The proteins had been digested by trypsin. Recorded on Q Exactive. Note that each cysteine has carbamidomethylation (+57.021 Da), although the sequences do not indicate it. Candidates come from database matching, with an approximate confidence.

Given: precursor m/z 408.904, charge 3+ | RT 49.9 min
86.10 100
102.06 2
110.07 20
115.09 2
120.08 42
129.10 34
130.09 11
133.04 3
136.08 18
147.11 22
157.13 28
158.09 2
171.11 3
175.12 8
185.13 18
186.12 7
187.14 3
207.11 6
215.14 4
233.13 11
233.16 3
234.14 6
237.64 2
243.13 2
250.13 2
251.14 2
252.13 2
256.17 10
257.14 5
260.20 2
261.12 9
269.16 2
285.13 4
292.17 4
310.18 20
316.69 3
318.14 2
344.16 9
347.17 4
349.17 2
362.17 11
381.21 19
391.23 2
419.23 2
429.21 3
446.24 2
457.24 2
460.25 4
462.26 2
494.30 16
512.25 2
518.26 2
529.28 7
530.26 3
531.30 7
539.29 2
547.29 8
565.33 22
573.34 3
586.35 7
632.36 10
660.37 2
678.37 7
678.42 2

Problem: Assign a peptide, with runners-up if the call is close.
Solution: GKPYTIALAYK (0.99)

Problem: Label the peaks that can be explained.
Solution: {"147.11": "y1+", "310.18": "y2+", "381.21": "y3+", "494.30": "y4+", "565.33": "y5+", "678.42": "y6+", "186.12": "b2+", "446.24": "b4+", "547.29": "b5+", "660.37": "b6+", "129.10": "y1-H2O+", "130.09": "y1-NH3+", "292.17": "y2-H2O+", "429.21": "b4-NH3+", "529.28": "b5-H2O+", "530.26": "b5-NH3+", "157.13": "int(IA-CO)", "185.13": "int(IA)", "187.14": "int(TI-CO)", "215.14": "int(TI)", "233.13": "int(PY-CO)", "256.17": "int(ALA)", "261.12": "int(PY)", "344.16": "int(PYT-H2O)", "362.17": "int(PYT)", "419.23": "int(ALAY)", "86.10": "immonium L/I", "136.08": "immonium Y"}

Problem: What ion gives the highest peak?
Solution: You are looking at immonium L/I at m/z 86.10, which corresponds to the immonium ion of leucine or isoleucine.

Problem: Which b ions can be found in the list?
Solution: b2, b4, b5 and b6.

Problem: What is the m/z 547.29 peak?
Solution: The signal at m/z 547.29 is annotated b5+: the first 5 residues (GKPYT), charge 1+.